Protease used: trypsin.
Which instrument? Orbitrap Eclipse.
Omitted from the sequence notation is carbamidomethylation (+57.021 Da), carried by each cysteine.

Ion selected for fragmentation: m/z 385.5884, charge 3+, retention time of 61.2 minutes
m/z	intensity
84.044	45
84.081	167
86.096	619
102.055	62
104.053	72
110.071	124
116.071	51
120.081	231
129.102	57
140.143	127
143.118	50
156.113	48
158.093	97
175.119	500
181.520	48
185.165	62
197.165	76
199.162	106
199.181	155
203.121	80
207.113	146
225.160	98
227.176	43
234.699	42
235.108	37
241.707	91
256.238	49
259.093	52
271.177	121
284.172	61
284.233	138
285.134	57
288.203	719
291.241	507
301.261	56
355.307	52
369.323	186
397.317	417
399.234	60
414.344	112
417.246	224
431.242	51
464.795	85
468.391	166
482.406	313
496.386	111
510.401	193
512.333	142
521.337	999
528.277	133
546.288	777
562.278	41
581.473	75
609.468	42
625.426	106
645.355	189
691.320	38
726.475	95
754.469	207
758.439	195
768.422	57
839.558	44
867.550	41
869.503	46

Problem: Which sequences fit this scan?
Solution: LLK(me3)LVEELR
Certainty: good, 90%

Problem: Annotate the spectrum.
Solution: {"84.044": "imm E-H2O", "86.096": "imm L/I", "102.055": "imm E", "158.093": "y1-NH3", "175.119": "y1", "199.162": "b3^2", "199.181": "a2", "227.176": "b2", "256.238": "LK(me3)-CO internal", "259.093": "EE internal", "271.177": "y2-NH3", "284.233": "LK(me3) internal", "288.203": "y2", "369.323": "a3", "397.317": "b3", "399.234": "y3-H2O", "417.246": "y3", "464.795": "y7^2", "482.406": "a4", "496.386": "LK(me3)LV internal", "510.401": "b4", "512.333": "y8-H2O^2", "521.337": "y8^2", "528.277": "y4-H2O", "546.288": "y4", "581.473": "a5", "609.468": "b5", "645.355": "y5", "758.439": "y6", "839.558": "a7", "867.550": "b7"}

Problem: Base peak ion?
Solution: The peak at m/z 521.337 comes from y8^2, that is, the last 8 residues (LKLVEELR), charge 2+.